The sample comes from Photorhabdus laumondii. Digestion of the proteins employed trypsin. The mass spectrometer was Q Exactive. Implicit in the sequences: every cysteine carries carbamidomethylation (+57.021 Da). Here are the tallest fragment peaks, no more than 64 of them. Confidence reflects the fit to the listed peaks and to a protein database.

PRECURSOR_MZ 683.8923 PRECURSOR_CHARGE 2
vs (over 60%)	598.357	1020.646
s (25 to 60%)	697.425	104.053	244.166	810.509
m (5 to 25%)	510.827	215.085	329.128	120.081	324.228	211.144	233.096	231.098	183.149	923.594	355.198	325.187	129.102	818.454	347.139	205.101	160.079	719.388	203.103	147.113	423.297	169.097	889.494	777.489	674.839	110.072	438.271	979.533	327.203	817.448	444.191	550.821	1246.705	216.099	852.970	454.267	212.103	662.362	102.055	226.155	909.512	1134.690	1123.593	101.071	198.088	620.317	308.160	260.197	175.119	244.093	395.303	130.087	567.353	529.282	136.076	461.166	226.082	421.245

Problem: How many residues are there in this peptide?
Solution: The peptide has 13 residues.

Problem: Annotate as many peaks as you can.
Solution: 598.357 = y6; 1020.646 = y10; 697.425 = y7; 104.053 = imm(M); 244.166 = y2; 810.509 = y8; 510.827 = y10++; 215.085 = b2-H2O; 329.128 = b3-H2O; 324.228 = internal-PLL; 211.144 = internal-PL; 233.096 = b2; 183.149 = internal-PL-CO; 923.594 = y9; 355.198 = internal-PSGL; 325.187 = internal-NPL; 129.102 = y1-H2O; 347.139 = b3; 205.101 = a2; 147.113 = y1; 423.297 = internal-PLLV; 438.271 = internal-NPLL; 444.191 = b4; 216.099 = internal-TN; 212.103 = internal-NP; 226.155 = y2-H2O; 1134.690 = y11; 198.088 = internal-TN-H2O; 130.087 = y1-NH3

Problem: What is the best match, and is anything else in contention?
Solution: MTNPLLVPSGLPK
ID confidence: near certain

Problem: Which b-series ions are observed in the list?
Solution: b2, b3 and b4.

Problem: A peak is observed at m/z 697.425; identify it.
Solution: m/z: 697.425 | Ion: y7 | Description: the last 7 residues (VPSGLPK), charge 1+

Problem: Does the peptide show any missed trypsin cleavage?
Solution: No missed sites.

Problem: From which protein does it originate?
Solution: oligopeptidase A (prlC, A0A6L9JNL0), residues 1 to 13.